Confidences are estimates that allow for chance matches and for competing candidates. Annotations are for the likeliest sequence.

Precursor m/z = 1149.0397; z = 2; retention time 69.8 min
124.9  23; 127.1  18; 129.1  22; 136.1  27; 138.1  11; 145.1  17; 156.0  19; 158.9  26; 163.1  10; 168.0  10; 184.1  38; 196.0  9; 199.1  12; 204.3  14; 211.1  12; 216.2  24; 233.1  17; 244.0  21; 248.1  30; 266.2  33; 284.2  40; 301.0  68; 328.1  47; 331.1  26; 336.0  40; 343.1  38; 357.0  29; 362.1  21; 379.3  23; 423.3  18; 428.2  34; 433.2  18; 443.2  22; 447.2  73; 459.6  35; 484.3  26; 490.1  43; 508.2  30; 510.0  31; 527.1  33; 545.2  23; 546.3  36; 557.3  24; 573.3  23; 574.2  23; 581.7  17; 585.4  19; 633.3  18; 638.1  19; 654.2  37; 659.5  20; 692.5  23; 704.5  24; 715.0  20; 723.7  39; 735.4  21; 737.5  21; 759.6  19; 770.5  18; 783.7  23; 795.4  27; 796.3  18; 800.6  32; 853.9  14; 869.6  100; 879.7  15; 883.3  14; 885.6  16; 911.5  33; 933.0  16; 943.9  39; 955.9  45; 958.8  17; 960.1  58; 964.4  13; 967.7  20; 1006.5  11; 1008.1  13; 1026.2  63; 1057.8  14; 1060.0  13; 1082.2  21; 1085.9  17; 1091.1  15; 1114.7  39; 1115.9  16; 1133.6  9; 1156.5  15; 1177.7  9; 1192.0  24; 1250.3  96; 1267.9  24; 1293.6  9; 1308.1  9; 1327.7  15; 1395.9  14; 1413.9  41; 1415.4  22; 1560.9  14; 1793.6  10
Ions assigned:
mz,ion
284.2,y2 +HK
447.2,y3 +Y
546.3,y4 +V
659.5,y5 +L
869.6,y7 +PL
1114.7,y10 +GST
1413.9,y13 +PSD
1560.9,y14 +F
336.0,b3 +YDG
1327.7,b13
129.1,y1-H2O
266.2,y2-H2O
964.4,b9-NH3
379.3,a4
Top hit: YDGASNEFPSDGSTPLLVYHK (90%)
Modifications: none
Theoretical neutral mass: 2296.0648 Da
Precursor mass error: +0.0 ppm
Explained intensity: 20%
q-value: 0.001
From protein: Secreted protein (FOXG_12378, A0A0J9VPX1)
Protein positions: 153-173
Species: Fusarium oxysporum
Observed mass: 2296.065 Da
Residues the ladder does not order: Y1-G3, A4-E7, P9-D11, G12-S13, P15-L16, H20-K21

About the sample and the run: Sample organism: Fusarium oxysporum f. sp. lycopersici 4287. The study looks for fungal effectors (Early Root Compatibility effectors) that Fusarium oxysporum secretes during early growth on host and non-host plant roots. Secreted proteins were profiled by LC-MS/MS from apoplastic fluid of infected tomato roots or from fungal culture filtrate. Only one run, likely a culture filtrate sample, is included here. Sample details: strain: 4287; extract: secreted proteins, 3 kDa cutoff concentrate, in-gel trypsin digest. Protein digestion was performed with trypsin. Data acquired on LTQ Orbitrap Elite. Expect fragment mass errors of up to 0.5 m/z.